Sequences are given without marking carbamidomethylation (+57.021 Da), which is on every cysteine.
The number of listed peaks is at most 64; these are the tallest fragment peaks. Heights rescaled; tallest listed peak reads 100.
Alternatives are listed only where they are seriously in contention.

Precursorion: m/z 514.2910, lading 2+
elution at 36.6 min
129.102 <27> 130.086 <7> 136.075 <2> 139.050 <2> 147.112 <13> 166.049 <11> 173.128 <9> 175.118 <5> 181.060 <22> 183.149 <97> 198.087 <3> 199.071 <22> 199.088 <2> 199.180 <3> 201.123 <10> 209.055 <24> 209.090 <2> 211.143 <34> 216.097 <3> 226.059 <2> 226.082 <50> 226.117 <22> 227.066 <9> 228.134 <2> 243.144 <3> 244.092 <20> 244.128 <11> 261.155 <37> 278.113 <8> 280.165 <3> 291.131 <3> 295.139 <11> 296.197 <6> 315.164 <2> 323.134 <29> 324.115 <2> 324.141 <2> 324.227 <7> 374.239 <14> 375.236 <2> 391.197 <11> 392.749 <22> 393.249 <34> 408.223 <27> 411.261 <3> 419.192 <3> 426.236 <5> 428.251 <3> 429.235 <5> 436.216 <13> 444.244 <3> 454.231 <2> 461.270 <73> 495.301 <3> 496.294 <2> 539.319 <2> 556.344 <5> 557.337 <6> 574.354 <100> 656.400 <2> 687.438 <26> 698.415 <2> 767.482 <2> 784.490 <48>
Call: ENPIISLNK
Estimated probability: 99%
Other contenders: n/a
Share of listed intensity explained: 73% | Backbone bonds with an ion: 7 of 8 | Source protein: Ras association domain-containing protein 8 (RASSF8, Q8NHQ8) | Species: Homo sapiens | Stretches of unproven order: E1-N2
Peak annotations: 129.102 y1-H2O, 130.086 y1-NH3, 147.112 y1, 173.128 int IS-CO, 183.149 int PI-CO, 201.123 int IS, 211.143 int PI, 216.097 a2, 226.082 b2-H2O, 227.066 b2-NH3, 228.134 int LN, 243.144 y2-H2O, 244.092 b2, 244.128 y2-NH3, 261.155 y2, 315.164 int SLN, 323.134 b3-H2O, 324.115 b3-NH3, 324.227 int PII, 374.239 y3, 392.749 y7 2+, 411.261 int PIIS, 426.236 a4, 428.251 int ISLN, 436.216 b4-H2O, 444.244 y4-NH3, 454.231 b4, 461.270 y4, 556.344 y5-H2O, 574.354 y5, 687.438 y6, 784.490 y7

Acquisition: Organism: Homo sapiens. Frag. method: HCD.